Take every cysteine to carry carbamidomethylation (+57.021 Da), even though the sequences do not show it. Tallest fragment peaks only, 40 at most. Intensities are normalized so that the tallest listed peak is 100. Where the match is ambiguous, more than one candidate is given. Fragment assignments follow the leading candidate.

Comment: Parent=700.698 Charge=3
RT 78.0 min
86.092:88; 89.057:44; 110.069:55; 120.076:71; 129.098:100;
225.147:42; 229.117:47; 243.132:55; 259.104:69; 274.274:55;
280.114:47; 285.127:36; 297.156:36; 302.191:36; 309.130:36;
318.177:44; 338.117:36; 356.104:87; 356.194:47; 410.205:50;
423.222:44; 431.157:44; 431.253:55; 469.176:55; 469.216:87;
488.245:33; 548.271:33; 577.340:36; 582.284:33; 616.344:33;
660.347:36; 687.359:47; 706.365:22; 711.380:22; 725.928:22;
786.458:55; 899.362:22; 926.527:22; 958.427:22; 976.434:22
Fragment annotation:
  318.18 y3 +GNK
  431.25 y4 +I
  616.34 y6 +AN
  687.36 y7 +A
  786.46 y8 +V
  356.10 b3 +[Gln->pyro-Glu]-QDE
  469.18 b4 +L
  582.28 b5 +L
  129.10 y1-H2O
  926.53 y10-H2O
  356.19 internal VAAN
Candidates, best first:
* [Gln->pyro-Glu]-QDELLLEAFNSAVAANIGNK - 90%
Modifications: cyclisation to pyroglutamate on the N-terminus | Theoretical neutral mass: 2099.0535 Da | Share of listed intensity explained: 32% | Backbone bonds with an ion: 8 of 19 | Observed mass: 2099.072 Da | Residues the ladder does not order: Q1-E3, L6-A12, A15-N16, G18-K20

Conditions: Sample details: organism: Helicobacter pylori. Digestion of the proteins employed trypsin.